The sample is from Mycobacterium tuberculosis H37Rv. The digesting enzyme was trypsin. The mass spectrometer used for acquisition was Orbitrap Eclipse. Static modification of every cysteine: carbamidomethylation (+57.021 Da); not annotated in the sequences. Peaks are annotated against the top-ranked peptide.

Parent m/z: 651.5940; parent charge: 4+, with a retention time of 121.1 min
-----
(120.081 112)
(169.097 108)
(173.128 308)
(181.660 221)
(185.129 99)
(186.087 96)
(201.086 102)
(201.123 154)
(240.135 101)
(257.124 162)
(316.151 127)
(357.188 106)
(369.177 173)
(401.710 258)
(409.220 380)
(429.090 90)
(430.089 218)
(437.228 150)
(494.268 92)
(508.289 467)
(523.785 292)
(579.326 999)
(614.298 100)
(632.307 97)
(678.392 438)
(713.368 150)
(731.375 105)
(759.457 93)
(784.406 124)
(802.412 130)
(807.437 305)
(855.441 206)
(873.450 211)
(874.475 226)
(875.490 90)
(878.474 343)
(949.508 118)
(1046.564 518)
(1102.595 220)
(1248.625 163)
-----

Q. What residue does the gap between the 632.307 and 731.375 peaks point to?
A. For a gap of 99.068, the match is valine (V), with residue mass 99.068.

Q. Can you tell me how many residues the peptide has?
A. Residues: 27.

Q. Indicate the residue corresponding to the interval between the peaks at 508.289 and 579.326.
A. That is a gap of 71.037, so it matches alanine (A) (residue mass 71.037).

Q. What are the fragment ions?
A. y3+ +YAR (409.220) | y4+ +V (508.289) | y5+ +A (579.326) | y6+ +V (678.392) | y7+ +E (807.437) | y8+ +A (878.474) | y9+ +A (949.508) | y10+ +P (1046.564) | y10++ (523.785) | y12+ +SD (1248.625) | b7+ (632.307) | b8+ +V (731.375) | b9+ +A (802.412) | b10+ +A (873.450) | b7-H2O+ (614.298) | b8-H2O+ (713.368) | b9-H2O+ (784.406) | b10-H2O+ (855.441) | int PA (169.097) | int IS-CO (173.128) | int AL (185.129) | int GQ (186.087) | int AE (201.086) | int IS (201.123) | int PAA (240.135) | int GQA (257.124) | int LSD (316.151) | int PAAE (369.177)

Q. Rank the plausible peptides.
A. MGISAATVAALGQALSDPAAEVAVYAR
Confidence: 99%
Other possibilities: none

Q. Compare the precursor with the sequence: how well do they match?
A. We calculate m/z 651.5929, so the error is +1.7 ppm.

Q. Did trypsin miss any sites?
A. No, none.